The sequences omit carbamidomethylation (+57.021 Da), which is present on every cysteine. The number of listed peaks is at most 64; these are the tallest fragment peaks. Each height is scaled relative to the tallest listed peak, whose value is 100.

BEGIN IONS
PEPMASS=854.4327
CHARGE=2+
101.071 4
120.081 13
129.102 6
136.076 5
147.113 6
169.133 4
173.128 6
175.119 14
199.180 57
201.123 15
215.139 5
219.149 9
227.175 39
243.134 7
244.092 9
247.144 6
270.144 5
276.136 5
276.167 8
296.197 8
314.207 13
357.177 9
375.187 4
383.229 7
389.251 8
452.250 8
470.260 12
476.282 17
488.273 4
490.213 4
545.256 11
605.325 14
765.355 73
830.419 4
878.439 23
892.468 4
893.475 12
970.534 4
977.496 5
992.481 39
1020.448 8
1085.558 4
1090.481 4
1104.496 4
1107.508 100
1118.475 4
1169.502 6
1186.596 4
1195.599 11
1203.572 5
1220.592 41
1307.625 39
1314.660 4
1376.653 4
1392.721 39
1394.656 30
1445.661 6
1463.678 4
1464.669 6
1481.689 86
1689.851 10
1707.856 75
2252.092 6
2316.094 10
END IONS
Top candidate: LLSSSIDNICESLTR
Chance of being right: 99%
Formula: C70H122N20O27S; Theoretical neutral mass: 1706.8509 Da; Precursor error: -0.0 ppm; Bonds covered: 13 of 14; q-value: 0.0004; Neutral mass: 1706.851 Da; Residues whose order the peaks leave open: none
Matched peaks: y9 = 1107.51 | y13 = 1481.69 | precursor = 1707.86 | y6 = 765.36 | a2 = 199.18 | y10 = 1220.59 | b2 = 227.18 | y11 = 1307.63 | y8 = 992.48 | y12 = 1394.66 | y7 = 878.44 | y4 = 476.28 | LS internal = 201.12 | y5 = 605.33 | y1 = 175.12 | b3 = 314.21 | b5-18 = 470.26 | y9-18^2 = 545.26 | b3-18 = 296.20 | y2 = 276.17 | y3 = 389.25 | b4-18 = 383.23 | LS-28 internal = 173.13 | y13-17 = 1464.67 | LT internal = 215.14 | y10-17 = 1203.57 | b5 = 488.27 | y12-18 = 1376.65 | b8 = 830.42 | y9-17 = 1090.48 | y13-18 = 1463.68 | LSSS internal = 375.19

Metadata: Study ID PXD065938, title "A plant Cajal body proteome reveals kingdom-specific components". The specimen is from Nicotiana benthamiana. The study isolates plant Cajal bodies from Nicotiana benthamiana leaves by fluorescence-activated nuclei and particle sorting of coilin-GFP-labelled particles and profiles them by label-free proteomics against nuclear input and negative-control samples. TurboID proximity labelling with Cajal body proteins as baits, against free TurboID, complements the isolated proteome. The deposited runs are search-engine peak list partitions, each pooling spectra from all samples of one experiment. The sample: material: leaf nuclear fractions and isolated Cajal bodies; extract: fluorescence-activated sorted nuclei and particles, crosslink reversed; method: label-free, Orbitrap Exploris 480, top20 HCD; pooled peak list. Protease for the digest: trypsin. The peak lists were processed by MaxQuant, which moves fragments of known charge to their 1+ m/z.